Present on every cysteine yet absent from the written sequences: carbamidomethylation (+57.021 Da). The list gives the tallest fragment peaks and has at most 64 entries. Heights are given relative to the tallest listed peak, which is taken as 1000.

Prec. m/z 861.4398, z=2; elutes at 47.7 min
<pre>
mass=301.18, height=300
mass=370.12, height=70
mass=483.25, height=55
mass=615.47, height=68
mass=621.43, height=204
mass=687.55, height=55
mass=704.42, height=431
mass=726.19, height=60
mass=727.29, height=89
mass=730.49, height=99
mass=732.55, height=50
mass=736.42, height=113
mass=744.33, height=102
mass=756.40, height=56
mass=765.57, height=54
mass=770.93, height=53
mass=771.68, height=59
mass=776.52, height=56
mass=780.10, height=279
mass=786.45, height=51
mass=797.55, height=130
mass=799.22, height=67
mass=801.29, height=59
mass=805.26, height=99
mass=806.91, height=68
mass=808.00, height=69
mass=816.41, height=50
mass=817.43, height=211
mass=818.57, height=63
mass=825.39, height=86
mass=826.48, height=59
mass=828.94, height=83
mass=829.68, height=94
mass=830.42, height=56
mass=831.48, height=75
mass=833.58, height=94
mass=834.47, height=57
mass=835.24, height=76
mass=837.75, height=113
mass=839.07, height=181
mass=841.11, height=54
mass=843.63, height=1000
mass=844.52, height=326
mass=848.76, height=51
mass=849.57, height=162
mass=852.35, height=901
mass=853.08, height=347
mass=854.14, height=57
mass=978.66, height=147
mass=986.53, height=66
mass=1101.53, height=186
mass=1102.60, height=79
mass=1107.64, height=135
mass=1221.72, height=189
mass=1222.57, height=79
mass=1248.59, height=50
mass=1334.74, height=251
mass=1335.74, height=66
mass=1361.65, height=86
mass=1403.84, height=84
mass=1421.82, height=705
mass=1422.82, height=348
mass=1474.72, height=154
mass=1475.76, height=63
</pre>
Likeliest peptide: YHSLNEELDFLITK
Reliability: very strong, 99%
Mods: none; Monoisotopic mass: 1720.8672 Da; Error: -1.3 ppm; Share of listed intensity explained: 53%; Bond coverage: 12 of 13; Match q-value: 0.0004
Fragment assignments:
301.18  b2
370.12  b3-H2O
483.25  b4-H2O
615.47  b5
621.43  y5
727.29  b6-NH3
736.42  y6
744.33  b6
770.93  y13-H2O(2+)
780.10  y13(2+)
831.48  y7-H2O
849.57  y7
852.35  prec-H2O(2+)
978.66  y8
986.53  b8
1101.53  b9
1102.60  b9 isotope
1107.64  y9
1221.72  y10
1222.57  y10 isotope
1248.59  b10
1334.74  y11
1335.74  y11 isotope
1361.65  b11
1403.84  y12-H2O
1421.82  y12
1422.82  y12 isotope
1474.72  b12
1475.76  b12 isotope

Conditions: The sample: run type: standard; material: synthetic tryptic peptide pool. Note that the data were acquired on Orbitrap Fusion ETD with CID fragmentation. Expect fragment mass errors of up to 0.5 m/z. Origin: chemical peptide synthesis.